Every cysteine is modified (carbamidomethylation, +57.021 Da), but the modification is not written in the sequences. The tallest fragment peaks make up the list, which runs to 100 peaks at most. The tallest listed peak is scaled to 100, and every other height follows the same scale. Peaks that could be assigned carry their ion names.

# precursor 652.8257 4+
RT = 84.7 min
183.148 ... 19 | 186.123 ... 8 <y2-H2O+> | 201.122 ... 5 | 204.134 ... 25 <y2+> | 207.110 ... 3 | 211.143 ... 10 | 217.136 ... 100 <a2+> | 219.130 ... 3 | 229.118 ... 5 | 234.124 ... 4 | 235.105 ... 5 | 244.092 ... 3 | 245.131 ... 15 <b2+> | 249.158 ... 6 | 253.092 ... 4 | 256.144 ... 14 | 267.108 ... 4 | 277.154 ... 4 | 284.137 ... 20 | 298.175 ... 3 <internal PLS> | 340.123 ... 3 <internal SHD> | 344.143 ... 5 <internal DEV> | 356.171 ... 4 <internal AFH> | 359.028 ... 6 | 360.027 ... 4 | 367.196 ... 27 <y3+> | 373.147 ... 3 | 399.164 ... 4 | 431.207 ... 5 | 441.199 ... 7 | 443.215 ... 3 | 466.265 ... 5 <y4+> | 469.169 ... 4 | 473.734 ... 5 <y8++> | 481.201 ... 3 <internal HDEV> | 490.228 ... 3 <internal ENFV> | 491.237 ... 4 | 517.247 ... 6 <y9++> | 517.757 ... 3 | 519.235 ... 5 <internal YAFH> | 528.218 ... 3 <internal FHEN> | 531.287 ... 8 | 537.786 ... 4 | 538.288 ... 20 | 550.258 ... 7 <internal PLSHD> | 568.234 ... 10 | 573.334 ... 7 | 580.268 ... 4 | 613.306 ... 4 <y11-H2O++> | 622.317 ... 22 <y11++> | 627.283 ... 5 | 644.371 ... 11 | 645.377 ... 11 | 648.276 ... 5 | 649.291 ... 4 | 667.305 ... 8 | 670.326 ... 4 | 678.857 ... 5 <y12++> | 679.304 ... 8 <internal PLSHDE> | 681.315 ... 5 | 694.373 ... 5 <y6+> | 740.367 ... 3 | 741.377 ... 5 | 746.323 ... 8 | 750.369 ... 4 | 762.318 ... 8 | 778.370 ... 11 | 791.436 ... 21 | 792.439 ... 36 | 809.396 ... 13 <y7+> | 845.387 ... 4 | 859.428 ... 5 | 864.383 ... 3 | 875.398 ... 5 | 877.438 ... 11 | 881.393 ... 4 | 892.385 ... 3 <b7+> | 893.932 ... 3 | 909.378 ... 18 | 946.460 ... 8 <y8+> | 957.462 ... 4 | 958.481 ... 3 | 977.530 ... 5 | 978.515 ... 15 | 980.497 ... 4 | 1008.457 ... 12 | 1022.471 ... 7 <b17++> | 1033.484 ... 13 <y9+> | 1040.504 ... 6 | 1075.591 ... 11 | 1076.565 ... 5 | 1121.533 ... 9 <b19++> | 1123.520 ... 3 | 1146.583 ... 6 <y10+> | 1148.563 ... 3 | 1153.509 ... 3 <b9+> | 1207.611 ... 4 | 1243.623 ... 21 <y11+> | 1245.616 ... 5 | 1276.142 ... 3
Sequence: MLYAFHENFVLPLSHDEVVYGK - 0.99
Molecular formula: C123H178N28O33S
Theoretical neutral mass: 2607.2832 Da
Backbone bonds with an ion: 14 of 21
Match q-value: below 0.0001
Source protein: 1,4-alpha-glucan branching enzyme GlgB (glgB, A0A0K2GH17)
Species: Nitrospira moscoviensis
Precursor neutral mass: 2607.274 Da
Residues the ladder does not order: M1-L2, Y3-E7, N8-F9, G21-K22

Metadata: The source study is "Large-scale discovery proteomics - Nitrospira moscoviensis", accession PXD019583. The sample originates from Nitrospira moscoviensis. Experimental condition: run type: fraction series; strain: M-1; genome: NZ_CP011801.1; material: cells; medium: NOB mineral salts medium with nitrite; setting: membrane bioreactor, steady state; extract: soluble protein fraction, high pH reversed-phase fractionated; fraction: high pH fraction 8. Peptides were produced with trypsin as the protease. Note that the instrument was Q Exactive.